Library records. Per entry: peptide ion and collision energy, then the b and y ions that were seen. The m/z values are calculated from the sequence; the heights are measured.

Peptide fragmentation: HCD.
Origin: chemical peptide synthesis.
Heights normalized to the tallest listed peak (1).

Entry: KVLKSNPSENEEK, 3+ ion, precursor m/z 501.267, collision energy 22
147.11(0.05) y1,228.17(0.08) b2,276.16(0.14) y2,335.72(0.26) b6^2,341.25(0.23) b3,384.24(0.15) b7^2,405.20(0.03) y3,416.69(1.00) y7^2
427.76(0.12) b8^2,492.28(0.07) b9^2,519.24(0.11) y4,549.30(0.02) b10^2,581.27(0.24) y10^2,613.82(0.16) b11^2,637.81(0.39) y11^2,648.28(0.17) y5
670.42(0.40) b6,678.34(0.12) b12^2,687.35(0.42) y12^2,735.32(0.32) y6,832.37(0.75) y7

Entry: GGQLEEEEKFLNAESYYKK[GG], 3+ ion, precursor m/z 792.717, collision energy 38
115.05(0.43) b2,243.11(0.92) b3,261.16(0.70) y1,356.19(0.10) b4,389.25(1.00) y2,485.24(0.05) b5,552.31(0.52) y3,715.38(0.19) y4
743.32(0.07) b7,802.41(0.26) y5,872.36(0.04) b8,931.45(0.13) y6,1000.46(0.04) b9,1002.49(0.21) y7,1116.53(0.21) y8,1147.53(0.09) b10
1229.62(0.09) y9,1376.68(0.08) y10

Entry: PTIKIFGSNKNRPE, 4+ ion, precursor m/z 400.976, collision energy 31
148.06(0.13) y1,199.11(0.25) b2,220.65(0.04) b4^2,245.11(0.26) y2,277.19(0.10) b5^2,312.19(0.10) b3,322.18(0.07) y5^2,350.18(0.02) y9^3
379.20(0.08) y6^2,401.21(0.69) y3,422.72(0.11) y7^2,430.57(0.09) y11^3,440.29(0.13) b4,451.23(0.59) y8^2,468.26(0.05) y12^3,501.95(0.25) y13^3
515.26(0.88) y4,524.76(1.00) y9^2,553.37(0.03) b5,581.30(0.41) y10^2,643.35(0.15) y5,645.35(0.61) y11^2,701.89(0.05) y12^2,757.40(0.07) y6
844.43(0.06) y7,901.45(0.11) y8,1048.52(0.11) y9

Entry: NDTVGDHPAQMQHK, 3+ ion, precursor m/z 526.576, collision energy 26
147.11(0.02) y1,230.08(0.36) b2,284.17(0.03) y2,331.12(0.12) b3,420.21(0.12) y7^2,488.74(0.15) y8^2,543.27(0.01) y4,546.26(0.04) y9^2
574.77(1.00) y10^2,624.30(0.77) y11^2,674.82(0.97) y12^2,716.31(0.01) b13^2,732.34(0.30) y13^2,839.42(0.19) y7

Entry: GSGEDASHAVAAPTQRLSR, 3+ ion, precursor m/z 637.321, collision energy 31
145.06(0.11) b2,175.12(0.07) y1,331.12(0.10) b4,429.25(0.13) y7^2,446.15(0.03) b5,464.77(0.12) y8^2,500.29(0.40) y9^2,517.19(0.04) b6
549.82(0.51) y10^2,585.34(0.92) y11^2,604.22(0.02) b7,653.87(0.74) y12^2,697.39(1.00) y13^2,732.91(0.67) y14^2,741.28(0.10) b8,790.42(0.94) y15^2
812.32(0.09) b9,854.94(0.19) y16^2,883.45(0.54) y17^2,911.39(0.03) b10

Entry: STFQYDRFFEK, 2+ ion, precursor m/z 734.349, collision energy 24
147.11(0.42) y1,189.09(0.13) b2,276.16(0.25) y2,423.22(0.15) y3,464.21(0.09) b4,566.77(0.23) y8^2,570.29(0.07) y4,640.31(1.00) y9^2
661.30(0.08) b10^2,690.83(0.17) y10^2,726.39(0.52) y5,742.30(0.20) b6,841.42(0.22) y6,898.41(0.17) b7,1004.48(0.63) y7,1045.47(0.22) b8
1132.54(0.30) y8,1192.54(0.52) b9,1279.61(0.20) y9,1321.58(0.82) b10

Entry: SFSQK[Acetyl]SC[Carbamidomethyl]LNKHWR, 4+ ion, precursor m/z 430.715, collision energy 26
175.12(0.05) y1,235.11(0.22) b2,249.63(0.05) y3^2,310.66(0.02) b5^2,322.14(0.01) b3,361.20(0.10) y2,367.52(0.03) y8^3,370.70(0.05) y5^2
424.22(0.10) y9^3,427.24(0.13) y6^2,466.91(0.10) y10^3,495.92(0.63) y11^3,498.26(0.21) y3,507.26(0.27) y7^2,544.94(0.08) y12^3,550.77(0.86) y8^2
626.35(0.05) y4,635.83(1.00) y9^2,699.86(0.06) y10^2,740.40(0.08) y5,743.37(0.07) y11^2,853.48(0.03) y6,1100.54(0.01) y8

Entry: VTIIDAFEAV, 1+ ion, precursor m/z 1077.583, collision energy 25
118.09(0.02) y1,189.12(0.04) y2,201.12(0.11) b2,314.21(0.33) b3,318.17(0.10) y3,427.29(0.36) b4,465.23(0.12) y4,536.27(0.08) y5
542.32(0.53) b5,613.36(1.00) b6,651.30(0.11) y6,760.42(0.68) b7,764.38(0.13) y7,877.47(0.03) y8,889.47(0.81) b8,960.50(0.57) b9

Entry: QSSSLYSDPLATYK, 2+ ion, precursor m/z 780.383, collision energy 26
147.11(0.09) y1,216.10(0.19) b2,303.13(0.06) b3,310.18(0.11) y2,390.16(0.04) b4,411.22(0.17) y3,482.26(0.10) y4,503.25(0.07) b5
585.81(0.01) y10^2,595.34(0.01) y5,666.31(0.02) b6,692.40(0.63) y6,716.35(0.02) y13^2,807.42(0.19) y7,868.37(0.04) b8,894.46(0.78) y8
1057.52(1.00) y9,1149.54(0.04) b11,1170.60(0.17) y10,1257.64(0.18) y11,1344.67(0.21) y12,1431.70(0.06) y13

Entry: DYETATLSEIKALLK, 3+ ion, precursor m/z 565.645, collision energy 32
147.11(0.40) y1,187.14(0.26) y3^2,260.20(0.29) y2,279.10(0.77) b2,343.25(0.06) y6^2,373.28(0.07) y3,408.14(0.16) b3,444.32(0.22) y4
451.29(0.21) y8^2,507.83(0.39) y9^2,509.19(0.05) b4,558.36(0.58) y10^2,572.41(0.22) y5,593.87(0.47) y11^2,644.40(0.71) y12^2,685.50(0.23) y6
708.92(0.65) y13^2,814.54(0.21) y7,901.57(1.00) y8,1014.66(0.37) y9,1115.70(0.23) y10,1186.74(0.09) y11

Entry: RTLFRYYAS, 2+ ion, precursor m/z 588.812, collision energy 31
106.05(0.17) y1,177.09(0.26) y2,337.71(0.67) b5^2,419.24(0.24) b6^2,500.77(0.35) b7^2,518.31(0.28) b4,536.29(1.00) b8^2,919.47(0.37) y7
1020.51(0.92) y8

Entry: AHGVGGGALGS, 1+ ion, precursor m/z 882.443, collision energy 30
209.10(0.42) b2,266.12(0.72) b3,276.16(0.06) y3,365.19(0.65) b4,404.21(0.03) y5,422.21(0.34) b5,461.24(0.06) y6,479.24(0.21) b6
518.26(0.25) y7,536.26(0.34) b7,607.29(1.00) b8,617.33(0.08) y8,674.35(0.40) y9,720.38(0.93) b9,777.40(0.38) b10,811.41(0.30) y10

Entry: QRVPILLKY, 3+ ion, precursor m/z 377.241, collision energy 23
182.08(0.09) y1,192.62(0.08) b3^2,241.15(0.40) b4^2,268.68(0.10) y4^2,285.17(0.07) b2,297.69(0.13) b5^2,310.18(0.41) y2,354.23(0.02) b6^2
373.74(0.08) y6^2,384.24(1.00) b3,423.26(0.37) y3,481.29(0.03) b4,501.33(0.03) y8^2,536.34(0.82) y4,594.37(0.37) b5,649.43(0.11) y5
707.46(0.03) b6,746.48(0.03) y6,820.54(0.02) b7